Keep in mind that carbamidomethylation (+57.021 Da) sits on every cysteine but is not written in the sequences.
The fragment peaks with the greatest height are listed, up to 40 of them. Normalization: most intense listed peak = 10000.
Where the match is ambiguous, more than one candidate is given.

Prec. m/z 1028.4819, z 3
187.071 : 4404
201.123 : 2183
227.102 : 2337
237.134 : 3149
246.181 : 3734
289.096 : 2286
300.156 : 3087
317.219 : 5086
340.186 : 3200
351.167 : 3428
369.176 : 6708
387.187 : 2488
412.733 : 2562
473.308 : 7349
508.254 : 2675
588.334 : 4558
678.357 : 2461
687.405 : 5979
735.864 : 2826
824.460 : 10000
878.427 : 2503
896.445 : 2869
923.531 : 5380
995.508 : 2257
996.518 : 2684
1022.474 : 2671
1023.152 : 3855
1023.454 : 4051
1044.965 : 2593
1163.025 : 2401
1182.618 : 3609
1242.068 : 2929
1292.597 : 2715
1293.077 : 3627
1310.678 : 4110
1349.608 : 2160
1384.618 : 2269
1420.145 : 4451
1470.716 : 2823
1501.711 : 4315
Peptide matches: {"EGLSLTGTHVGCDTGQCGACVVHVDGVAVK": "almost certain, 99%"}
Modified residues: only the fixed ones
Monoisotopic mass: 3082.4270 Da
Precursor mass error: -1.0 ppm
Intensity explained: 73%
Bonds covered: 18 of 29
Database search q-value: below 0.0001
Source protein: Carbon-monoxide dehydrogenase, small subunit (coxS-1, Q5LT96)
Protein positions: 29-58
Residues whose order the peaks leave open: E1-G2, G7-T8, G11-Q16, G18-A19, C20-V21, G26-V27, V29-K30
Ions assigned: {"b2": 187.071, "internal LS": 201.123, "internal HV": 237.134, "y2": 246.181, "internal QC": 289.096, "b3": 300.156, "y3": 317.219, "b4-H2O": 369.176, "b4": 387.187, "y8^2+": 412.733, "y5": 473.308, "y6": 588.334, "y7": 687.405, "y14^2+": 735.864, "y8": 824.460, "b9-H2O": 878.427, "b9": 896.445, "y9": 923.531, "b10": 995.508, "b10 isotope": 996.518, "parent-H2O^3+": 1022.474, "y20^2+": 1044.965, "y22^2+": 1163.025, "y11": 1182.618, "y24^2+": 1242.068, "y25^2+": 1292.597, "y13": 1310.678, "y14": 1470.716}

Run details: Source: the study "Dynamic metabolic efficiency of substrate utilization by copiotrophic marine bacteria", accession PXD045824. The study's record names Alteromonas macleodii and Ruegeria pomeroyi DSS-3. Experimental condition: strain: DSS-3; material: cells; medium: acetate. The digest was prepared with trypsin. Instrument = Orbitrap Fusion.